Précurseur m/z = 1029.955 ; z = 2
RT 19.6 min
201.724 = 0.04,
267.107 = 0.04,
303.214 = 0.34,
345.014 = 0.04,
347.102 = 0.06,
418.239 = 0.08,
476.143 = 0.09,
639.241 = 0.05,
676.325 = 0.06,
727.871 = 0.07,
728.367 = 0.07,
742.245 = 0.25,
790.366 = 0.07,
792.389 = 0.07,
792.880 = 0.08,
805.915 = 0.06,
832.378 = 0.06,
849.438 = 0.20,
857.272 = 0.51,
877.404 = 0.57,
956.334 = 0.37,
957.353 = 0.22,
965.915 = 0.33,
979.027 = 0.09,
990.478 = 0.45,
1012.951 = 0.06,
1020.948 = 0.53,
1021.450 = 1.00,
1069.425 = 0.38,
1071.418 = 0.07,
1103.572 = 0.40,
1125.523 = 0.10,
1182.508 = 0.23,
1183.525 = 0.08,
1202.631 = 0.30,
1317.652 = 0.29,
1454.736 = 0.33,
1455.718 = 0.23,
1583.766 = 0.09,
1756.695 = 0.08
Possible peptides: {"C[Carbamidomethyl]GQ[Deamidated]EEHDVLLSNEEDRK": "firm, 99%"}
Modifications: carbamidomethylation on C1 and deamidation on Q3
Elemental formula: C82H131N25O35S
Monoisotopic mass: 2057.8960 Da
Explained intensity: 80%
Protein's organism: Homo sapiens
Measured neutral mass: 2057.895 Da
Order taken from the database: C1-Q3, R16-K17
Matched peaks:
201.724 = 0.04 [?],
267.107 = 0.04 [EH internal],
303.214 = 0.34 [y2],
345.014 = 0.04 [?],
347.102 = 0.06 [b3],
418.239 = 0.08 [y3],
476.143 = 0.09 [b4],
639.241 = 0.05 [?],
676.325 = 0.06 [y5],
727.871 = 0.07 [y12++],
728.367 = 0.07 [y12++ isotope],
742.245 = 0.25 [b6],
790.366 = 0.07 [y6],
792.389 = 0.07 [y13++],
792.880 = 0.08 [?],
805.915 = 0.06 [?],
832.378 = 0.06 [?],
849.438 = 0.20 [?],
857.272 = 0.51 [b7],
877.404 = 0.57 [y7],
956.334 = 0.37 [b8],
957.353 = 0.22 [?],
965.915 = 0.33 [?],
979.027 = 0.09 [?],
990.478 = 0.45 [y8],
1012.951 = 0.06 [?],
1020.948 = 0.53 [prec-H2O++],
1021.450 = 1.00 [prec-NH3++],
1069.425 = 0.38 [b9],
1071.418 = 0.07 [?],
1103.572 = 0.40 [y9],
1125.523 = 0.10 [?],
1182.508 = 0.23 [b10],
1183.525 = 0.08 [?],
1202.631 = 0.30 [y10],
1317.652 = 0.29 [y11],
1454.736 = 0.33 [y12],
1455.718 = 0.23 [?],
1583.766 = 0.09 [y13],
1756.695 = 0.08 [b15]

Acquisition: The origin of the sample is Homo sapiens. Precursors were fragmented using HCD.